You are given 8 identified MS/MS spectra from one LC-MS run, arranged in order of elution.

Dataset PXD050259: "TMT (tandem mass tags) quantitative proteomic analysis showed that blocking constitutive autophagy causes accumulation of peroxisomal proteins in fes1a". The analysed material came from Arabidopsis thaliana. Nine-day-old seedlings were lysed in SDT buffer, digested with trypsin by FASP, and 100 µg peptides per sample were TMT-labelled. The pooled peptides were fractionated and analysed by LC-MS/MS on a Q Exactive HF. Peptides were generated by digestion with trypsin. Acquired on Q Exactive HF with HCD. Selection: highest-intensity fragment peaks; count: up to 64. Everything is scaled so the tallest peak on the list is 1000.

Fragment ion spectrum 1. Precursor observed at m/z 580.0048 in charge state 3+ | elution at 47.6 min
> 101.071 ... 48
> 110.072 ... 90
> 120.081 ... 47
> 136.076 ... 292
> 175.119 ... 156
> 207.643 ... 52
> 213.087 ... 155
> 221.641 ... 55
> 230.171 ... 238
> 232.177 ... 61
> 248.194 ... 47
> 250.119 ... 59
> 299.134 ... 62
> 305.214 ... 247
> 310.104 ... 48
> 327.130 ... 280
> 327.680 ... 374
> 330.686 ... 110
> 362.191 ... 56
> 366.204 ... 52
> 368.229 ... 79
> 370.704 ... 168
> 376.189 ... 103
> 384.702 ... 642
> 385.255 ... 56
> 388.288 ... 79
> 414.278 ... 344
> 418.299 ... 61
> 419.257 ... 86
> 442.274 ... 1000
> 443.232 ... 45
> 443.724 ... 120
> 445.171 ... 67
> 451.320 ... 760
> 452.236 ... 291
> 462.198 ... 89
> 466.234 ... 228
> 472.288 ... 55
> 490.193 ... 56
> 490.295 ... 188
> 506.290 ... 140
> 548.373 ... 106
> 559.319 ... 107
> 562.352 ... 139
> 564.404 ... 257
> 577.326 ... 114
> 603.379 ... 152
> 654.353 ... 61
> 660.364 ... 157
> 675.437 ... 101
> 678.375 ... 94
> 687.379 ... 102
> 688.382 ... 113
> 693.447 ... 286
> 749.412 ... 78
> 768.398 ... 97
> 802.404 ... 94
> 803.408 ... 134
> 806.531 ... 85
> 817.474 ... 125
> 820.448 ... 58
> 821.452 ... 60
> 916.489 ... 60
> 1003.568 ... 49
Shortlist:
1) [TMTpro]-HPDNYIEIK[TMTpro] picked at isotope +1 90%
Mods: a TMTpro tag on the N-terminus and a TMTpro tag on K9
Cleavages seen: 7 of 8
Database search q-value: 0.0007
Assignments:
m/z 110.072: imm(H)
m/z 136.076: imm(Y)
m/z 213.087: internal PD
m/z 221.641: b1 2+
m/z 305.214: cleaved tag
m/z 327.130: internal PDN
m/z 327.680: b3 2+
m/z 376.189: b4-NH3 2+
m/z 384.702: b4 2+
m/z 414.278: a1
m/z 442.274: b1
m/z 451.320: y1
m/z 466.234: b5 2+
m/z 490.193: internal PDNY
m/z 564.404: y2
m/z 654.353: b3
m/z 675.437: y3-H2O
m/z 693.447: y3
m/z 768.398: b4
m/z 806.531: y4

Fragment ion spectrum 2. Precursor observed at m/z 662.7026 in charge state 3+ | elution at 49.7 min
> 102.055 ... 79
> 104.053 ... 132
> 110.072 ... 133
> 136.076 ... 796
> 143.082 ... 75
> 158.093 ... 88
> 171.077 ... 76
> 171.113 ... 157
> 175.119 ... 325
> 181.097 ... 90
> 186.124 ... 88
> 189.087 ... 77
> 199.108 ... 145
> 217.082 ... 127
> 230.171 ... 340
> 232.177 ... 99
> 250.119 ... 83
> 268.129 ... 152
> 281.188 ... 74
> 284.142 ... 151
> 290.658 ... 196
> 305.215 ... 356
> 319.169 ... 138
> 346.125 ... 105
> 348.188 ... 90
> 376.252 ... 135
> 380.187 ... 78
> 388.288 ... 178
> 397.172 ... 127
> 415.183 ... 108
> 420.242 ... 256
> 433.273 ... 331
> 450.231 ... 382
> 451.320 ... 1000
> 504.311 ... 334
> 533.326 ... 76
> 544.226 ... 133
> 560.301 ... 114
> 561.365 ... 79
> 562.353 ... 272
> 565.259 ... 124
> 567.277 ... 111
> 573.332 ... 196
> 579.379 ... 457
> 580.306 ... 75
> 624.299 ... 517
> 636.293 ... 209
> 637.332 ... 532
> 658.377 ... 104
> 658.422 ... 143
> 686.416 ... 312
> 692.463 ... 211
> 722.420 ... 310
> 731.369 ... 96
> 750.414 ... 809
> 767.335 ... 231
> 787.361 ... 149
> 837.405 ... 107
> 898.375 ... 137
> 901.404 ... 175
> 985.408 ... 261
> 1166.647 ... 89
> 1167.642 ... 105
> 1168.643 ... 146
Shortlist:
1) [TMTpro]-QM[Oxidation]GLPTSEELQK[TMTpro] picked at isotope +1 99%
Mods: a TMTpro tag on the N-terminus, oxidation on M2 and a TMTpro tag on K12
Cleavages seen: 7 of 11
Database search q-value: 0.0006
Assignments:
m/z 102.055: imm(E)
m/z 104.053: imm(M)
m/z 305.215: cleaved tag
m/z 346.125: internal SEE
m/z 415.183: internal PTSE
m/z 433.273: b1
m/z 451.320: y1
m/z 544.226: internal PTSEE
m/z 561.365: y2-H2O
m/z 562.353: y2-NH3
m/z 573.332: b3-CH4SO
m/z 579.379: y2
m/z 580.306: b2
m/z 637.332: b3
m/z 686.416: b4-CH4SO
m/z 692.463: y3
m/z 722.420: a4
m/z 750.414: b4

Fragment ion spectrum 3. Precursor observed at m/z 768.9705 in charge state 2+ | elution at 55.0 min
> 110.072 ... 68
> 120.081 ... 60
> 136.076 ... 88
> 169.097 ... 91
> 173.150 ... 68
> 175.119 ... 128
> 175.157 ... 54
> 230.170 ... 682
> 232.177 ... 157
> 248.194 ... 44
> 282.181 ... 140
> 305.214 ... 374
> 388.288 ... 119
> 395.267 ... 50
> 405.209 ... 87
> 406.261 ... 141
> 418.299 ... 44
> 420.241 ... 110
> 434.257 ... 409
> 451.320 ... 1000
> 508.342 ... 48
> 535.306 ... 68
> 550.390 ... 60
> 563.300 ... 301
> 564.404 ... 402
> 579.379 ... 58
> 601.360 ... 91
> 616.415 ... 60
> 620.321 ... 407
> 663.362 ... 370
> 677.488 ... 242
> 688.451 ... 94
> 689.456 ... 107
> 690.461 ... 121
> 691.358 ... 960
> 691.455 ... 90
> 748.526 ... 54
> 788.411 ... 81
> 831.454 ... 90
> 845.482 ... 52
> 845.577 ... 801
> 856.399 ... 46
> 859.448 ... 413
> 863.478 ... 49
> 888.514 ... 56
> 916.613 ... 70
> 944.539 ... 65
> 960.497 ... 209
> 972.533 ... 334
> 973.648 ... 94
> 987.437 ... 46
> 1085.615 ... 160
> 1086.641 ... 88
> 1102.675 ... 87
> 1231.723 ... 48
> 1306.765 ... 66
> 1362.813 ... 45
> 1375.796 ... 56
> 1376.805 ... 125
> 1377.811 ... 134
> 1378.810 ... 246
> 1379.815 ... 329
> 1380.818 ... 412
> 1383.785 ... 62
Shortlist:
1) [TMTpro]-EEGAPALLK[TMTpro] picked at isotope +1 99%
Mods: a TMTpro tag on the N-terminus and a TMTpro tag on K9
Cleavages seen: 8 of 8
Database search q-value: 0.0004
Assignments:
m/z 169.097: internal AP
m/z 282.181: internal PAL
m/z 305.214: cleaved tag
m/z 395.267: internal PALL
m/z 406.261: a1
m/z 434.257: b1
m/z 451.320: y1
m/z 535.306: a2
m/z 563.300: b2
m/z 564.404: y2
m/z 620.321: b3
m/z 663.362: a4
m/z 677.488: y3
m/z 691.358: b4
m/z 748.526: y4
m/z 788.411: b5
m/z 831.454: a6
m/z 845.577: y5
m/z 859.448: b6
m/z 916.613: y6
m/z 944.539: a7
m/z 972.533: b7
m/z 1085.615: b8
m/z 1102.675: y8

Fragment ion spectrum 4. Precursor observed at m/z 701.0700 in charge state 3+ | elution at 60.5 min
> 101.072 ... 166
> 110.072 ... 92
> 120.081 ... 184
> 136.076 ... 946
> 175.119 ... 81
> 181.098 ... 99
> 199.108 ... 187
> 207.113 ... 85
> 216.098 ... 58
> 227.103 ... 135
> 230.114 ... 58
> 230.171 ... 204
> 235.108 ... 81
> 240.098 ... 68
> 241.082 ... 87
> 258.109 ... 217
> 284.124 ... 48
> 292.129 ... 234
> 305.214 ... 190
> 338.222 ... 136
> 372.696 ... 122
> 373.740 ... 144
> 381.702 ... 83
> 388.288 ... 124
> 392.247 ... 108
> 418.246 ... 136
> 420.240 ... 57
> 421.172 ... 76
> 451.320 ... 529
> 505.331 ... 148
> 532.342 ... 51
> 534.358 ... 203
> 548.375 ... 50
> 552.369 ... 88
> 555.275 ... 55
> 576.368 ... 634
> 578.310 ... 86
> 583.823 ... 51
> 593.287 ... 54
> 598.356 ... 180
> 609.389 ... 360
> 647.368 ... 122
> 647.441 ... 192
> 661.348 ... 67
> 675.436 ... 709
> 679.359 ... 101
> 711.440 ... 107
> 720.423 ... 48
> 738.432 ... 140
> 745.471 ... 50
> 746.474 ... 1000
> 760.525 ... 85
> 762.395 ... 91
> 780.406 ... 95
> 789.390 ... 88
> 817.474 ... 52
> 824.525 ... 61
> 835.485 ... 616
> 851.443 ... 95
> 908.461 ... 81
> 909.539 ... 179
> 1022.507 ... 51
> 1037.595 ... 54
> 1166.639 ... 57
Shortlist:
1) [TMTpro]-SLAVAYQEVPEGTK[TMTpro] picked at isotope +1 99%
Mods: a TMTpro tag on the N-terminus and a TMTpro tag on K14
Cleavages seen: 13 of 13
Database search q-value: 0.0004
Protein match: ATPase 11, plasma membrane-type (AHA11, Q9LV11)
Protein's organism: Arabidopsis thaliana
Assignments:
m/z 101.072: imm(Q)
m/z 136.076: imm(Y)
m/z 199.108: internal PE-CO
m/z 207.113: internal AY-CO
m/z 227.103: internal PE
m/z 230.114: internal QE-CO
m/z 235.108: internal AY
m/z 240.098: internal QE-H2O
m/z 258.109: internal QE
m/z 284.124: internal PEG
m/z 292.129: internal YQ
m/z 305.214: cleaved tag
m/z 392.247: b1
m/z 418.246: y5 2+
m/z 421.172: internal YQE
m/z 451.320: y1
m/z 505.331: b2
m/z 534.358: y2-H2O
m/z 548.375: a3
m/z 552.369: y2
m/z 576.368: b3
m/z 609.389: y3
m/z 647.441: a4
m/z 675.436: b4
m/z 720.423: y4-H2O
m/z 738.432: y4
m/z 746.474: b5
m/z 817.474: y5-H2O
m/z 835.485: y5
m/z 909.539: b6
m/z 1037.595: b7
m/z 1166.639: b8

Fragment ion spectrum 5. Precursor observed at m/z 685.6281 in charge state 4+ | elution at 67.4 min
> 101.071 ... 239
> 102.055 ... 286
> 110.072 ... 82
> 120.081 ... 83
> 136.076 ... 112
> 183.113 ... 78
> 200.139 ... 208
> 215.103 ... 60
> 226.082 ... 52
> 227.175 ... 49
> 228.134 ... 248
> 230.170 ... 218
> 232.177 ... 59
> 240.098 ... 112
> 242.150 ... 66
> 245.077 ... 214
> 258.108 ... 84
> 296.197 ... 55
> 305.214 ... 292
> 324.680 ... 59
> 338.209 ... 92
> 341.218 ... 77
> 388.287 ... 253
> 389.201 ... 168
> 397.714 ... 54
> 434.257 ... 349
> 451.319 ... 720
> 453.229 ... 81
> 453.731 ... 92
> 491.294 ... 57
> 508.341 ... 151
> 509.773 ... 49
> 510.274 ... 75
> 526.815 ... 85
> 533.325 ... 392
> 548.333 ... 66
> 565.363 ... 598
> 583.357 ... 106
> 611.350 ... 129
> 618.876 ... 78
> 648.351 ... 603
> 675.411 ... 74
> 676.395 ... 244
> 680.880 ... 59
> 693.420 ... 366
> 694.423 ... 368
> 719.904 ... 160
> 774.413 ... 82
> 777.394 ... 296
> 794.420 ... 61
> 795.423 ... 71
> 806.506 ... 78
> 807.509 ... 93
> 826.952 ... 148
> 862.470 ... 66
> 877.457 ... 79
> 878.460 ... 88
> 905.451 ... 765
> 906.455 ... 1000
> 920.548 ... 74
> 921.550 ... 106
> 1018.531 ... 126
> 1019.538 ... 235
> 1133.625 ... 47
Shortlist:
1) [TMTpro]-EK[TMTpro]DALASDVDAIQYC[Carbamidomethyl]K[TMTpro] picked at isotope +1 98%
Mods: a TMTpro tag on the N-terminus, a TMTpro tag on K2, carbamidomethylation on C15 and a TMTpro tag on K16
Cleavages seen: 11 of 15
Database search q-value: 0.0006
Assignments:
m/z 101.071: imm(Q)
m/z 102.055: imm(E)
m/z 136.076: imm(Y)
m/z 305.214: cleaved tag
m/z 434.257: b1
m/z 451.319: y1
m/z 491.294: b3 2+
m/z 526.815: b4 2+
m/z 583.357: b5 2+
m/z 611.350: y2
m/z 618.876: b6 2+
m/z 680.880: precursor-H2O 4+
m/z 719.904: b8 2+
m/z 774.413: y3
m/z 826.952: b10 2+
m/z 862.470: b11 2+

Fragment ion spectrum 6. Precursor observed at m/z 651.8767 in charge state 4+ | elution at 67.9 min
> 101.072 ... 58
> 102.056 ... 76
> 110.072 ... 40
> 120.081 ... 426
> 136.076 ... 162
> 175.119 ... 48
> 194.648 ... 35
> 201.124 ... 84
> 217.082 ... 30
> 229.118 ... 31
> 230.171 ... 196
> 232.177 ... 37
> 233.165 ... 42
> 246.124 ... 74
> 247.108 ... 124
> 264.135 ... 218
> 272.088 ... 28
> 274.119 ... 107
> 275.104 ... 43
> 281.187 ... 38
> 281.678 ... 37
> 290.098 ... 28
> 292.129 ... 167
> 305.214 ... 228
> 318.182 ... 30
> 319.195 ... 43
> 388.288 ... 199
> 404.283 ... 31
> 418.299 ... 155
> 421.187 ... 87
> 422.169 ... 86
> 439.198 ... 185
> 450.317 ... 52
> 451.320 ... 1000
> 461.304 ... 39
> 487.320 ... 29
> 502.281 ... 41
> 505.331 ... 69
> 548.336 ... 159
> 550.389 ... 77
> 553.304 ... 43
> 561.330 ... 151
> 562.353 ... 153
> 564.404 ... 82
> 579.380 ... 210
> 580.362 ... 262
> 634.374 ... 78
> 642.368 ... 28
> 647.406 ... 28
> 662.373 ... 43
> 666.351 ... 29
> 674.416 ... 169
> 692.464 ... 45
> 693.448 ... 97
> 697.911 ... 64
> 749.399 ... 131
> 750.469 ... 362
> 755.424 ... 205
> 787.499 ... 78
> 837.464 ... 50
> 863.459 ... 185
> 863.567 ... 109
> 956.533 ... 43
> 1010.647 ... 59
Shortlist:
1) [TMTpro]-LSEDNVK[TMTpro]DLSSDLQK[TMTpro] picked at isotope +1 99%
Mods: a TMTpro tag on the N-terminus, a TMTpro tag on K7 and a TMTpro tag on K15
Cleavages seen: 9 of 14
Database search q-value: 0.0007
Assignments:
m/z 101.072: imm(Q)
m/z 102.056: imm(E)
m/z 272.088: internal SSD-H2O
m/z 281.678: y2-NH3 2+
m/z 290.098: internal SSD
m/z 305.214: cleaved tag
m/z 418.299: b1
m/z 451.320: y1
m/z 487.320: b2-H2O
m/z 505.331: b2
m/z 562.353: y2-NH3
m/z 579.380: y2
m/z 634.374: b3
m/z 647.406: internal VK[TMTpro]D
m/z 692.464: y3
m/z 697.911: b7 2+
m/z 749.399: b4
m/z 755.424: b8 2+

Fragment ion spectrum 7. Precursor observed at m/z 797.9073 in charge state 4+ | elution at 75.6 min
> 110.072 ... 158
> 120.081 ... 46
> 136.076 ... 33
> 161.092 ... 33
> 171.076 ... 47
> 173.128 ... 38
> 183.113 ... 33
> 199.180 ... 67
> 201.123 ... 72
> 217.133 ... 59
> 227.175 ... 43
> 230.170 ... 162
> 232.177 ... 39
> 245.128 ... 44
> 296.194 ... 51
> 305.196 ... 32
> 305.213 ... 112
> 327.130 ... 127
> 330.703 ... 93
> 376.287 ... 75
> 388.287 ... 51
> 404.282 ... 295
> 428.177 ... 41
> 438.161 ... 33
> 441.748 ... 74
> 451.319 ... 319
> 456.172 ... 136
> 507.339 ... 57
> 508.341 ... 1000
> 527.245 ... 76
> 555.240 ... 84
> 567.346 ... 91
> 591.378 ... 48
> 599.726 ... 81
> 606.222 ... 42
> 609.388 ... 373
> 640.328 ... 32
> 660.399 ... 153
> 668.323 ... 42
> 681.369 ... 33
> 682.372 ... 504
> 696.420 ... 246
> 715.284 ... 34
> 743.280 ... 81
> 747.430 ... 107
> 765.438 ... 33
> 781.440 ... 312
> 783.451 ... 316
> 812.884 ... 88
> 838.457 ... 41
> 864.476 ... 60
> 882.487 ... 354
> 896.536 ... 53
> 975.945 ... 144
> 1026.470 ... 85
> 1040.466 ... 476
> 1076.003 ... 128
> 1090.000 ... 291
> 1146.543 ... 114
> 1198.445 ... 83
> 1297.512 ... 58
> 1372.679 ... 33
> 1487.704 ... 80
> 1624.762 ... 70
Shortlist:
1) [TMTpro]-VYDVTPFMDDHPGGDEVLLSSTGK[TMTpro] picked at isotope +1 99%
Mods: a TMTpro tag on the N-terminus and a TMTpro tag on K24
Cleavages seen: 17 of 23
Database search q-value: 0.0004
Protein match: Cytochrome b5 isoform E (CYTB5-E, Q42342)
Protein's organism: Arabidopsis thaliana
Assignments:
m/z 110.072: imm(H)
m/z 120.081: imm(F)
m/z 136.076: imm(Y)
m/z 173.128: internal VT-CO
m/z 183.113: internal VT-H2O
m/z 199.180: internal LL-CO
m/z 201.123: internal VT
m/z 217.133: internal PF-CO
m/z 227.175: internal LL
m/z 245.128: internal PF
m/z 296.194: y3-H2O 2+
m/z 305.196: y3 2+
m/z 305.213: cleaved tag
m/z 327.130: internal PGGD
m/z 376.287: a1
m/z 404.282: b1
m/z 451.319: y1
m/z 456.172: internal PGGDE
m/z 508.341: y2
m/z 555.240: internal PGGDEV
m/z 567.346: b2
m/z 591.378: y3-H2O
m/z 606.222: internal PFMDD
m/z 609.388: y3
m/z 682.372: b3
m/z 696.420: y4
m/z 743.280: internal PFMDDH
m/z 765.438: y5-H2O
m/z 781.440: b4
m/z 783.451: y5
m/z 812.884: b11 2+
m/z 864.476: b5-H2O
m/z 882.487: b5
m/z 896.536: y6
m/z 975.945: b15 2+
m/z 1040.466: b16 2+
m/z 1090.000: b17 2+
m/z 1146.543: b18 2+
m/z 1372.679: b9
m/z 1487.704: b10
m/z 1624.762: b11

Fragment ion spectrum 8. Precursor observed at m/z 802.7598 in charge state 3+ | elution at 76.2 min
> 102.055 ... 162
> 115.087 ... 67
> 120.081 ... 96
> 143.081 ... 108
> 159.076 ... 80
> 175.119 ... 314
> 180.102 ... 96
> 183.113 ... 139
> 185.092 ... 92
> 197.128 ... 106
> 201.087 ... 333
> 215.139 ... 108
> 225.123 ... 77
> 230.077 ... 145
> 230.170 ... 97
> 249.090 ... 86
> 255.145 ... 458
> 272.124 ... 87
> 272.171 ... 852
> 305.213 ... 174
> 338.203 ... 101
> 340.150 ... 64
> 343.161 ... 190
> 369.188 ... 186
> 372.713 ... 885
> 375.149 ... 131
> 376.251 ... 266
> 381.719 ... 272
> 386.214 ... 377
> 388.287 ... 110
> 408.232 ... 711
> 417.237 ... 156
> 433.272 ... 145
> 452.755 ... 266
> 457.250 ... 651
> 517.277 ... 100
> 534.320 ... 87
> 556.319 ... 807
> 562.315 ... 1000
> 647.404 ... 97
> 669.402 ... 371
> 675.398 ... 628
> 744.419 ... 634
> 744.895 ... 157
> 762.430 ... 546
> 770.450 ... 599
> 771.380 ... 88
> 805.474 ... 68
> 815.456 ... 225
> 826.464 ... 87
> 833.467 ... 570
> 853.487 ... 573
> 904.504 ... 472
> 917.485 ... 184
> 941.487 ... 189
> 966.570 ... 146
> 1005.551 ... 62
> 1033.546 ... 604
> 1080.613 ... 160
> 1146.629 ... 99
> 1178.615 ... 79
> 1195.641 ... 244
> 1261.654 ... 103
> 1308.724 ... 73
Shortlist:
1) [TMTpro]-AGELSAAEIDNLM[Oxidation]TIVANPR picked at isotope +1 98%
Mods: a TMTpro tag on the N-terminus and oxidation on M13
Cleavages seen: 18 of 19
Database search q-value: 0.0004
Assignments:
m/z 102.055: imm(E)
m/z 115.087: internal AA-CO
m/z 143.081: internal AA
m/z 159.076: internal SA
m/z 175.119: y1
m/z 197.128: internal TI-H2O
m/z 201.087: internal AE
m/z 215.139: internal TI
m/z 230.077: internal DN
m/z 249.090: internal M[Oxidation]T
m/z 255.145: y2-NH3
m/z 272.124: internal AAE
m/z 272.171: y2
m/z 305.213: cleaved tag
m/z 343.161: internal IDN
m/z 369.188: y3-NH3
m/z 376.251: b1
m/z 386.214: y3
m/z 433.272: b2
m/z 457.250: y4
m/z 534.320: a3
m/z 556.319: y5
m/z 562.315: b3
m/z 647.404: a4
m/z 669.402: y6
m/z 675.398: b4
m/z 744.419: b5-H2O
m/z 762.430: b5
m/z 770.450: y7
m/z 805.474: a6
m/z 815.456: b6-H2O
m/z 833.467: b6
m/z 853.487: y8-CH4SO
m/z 904.504: b7
m/z 917.485: y8
m/z 966.570: y9-CH4SO
m/z 1005.551: a8
m/z 1033.546: b8
m/z 1080.613: y10-CH4SO
m/z 1146.629: b9
m/z 1195.641: y11-CH4SO
m/z 1261.654: b10
m/z 1308.724: y12-CH4SO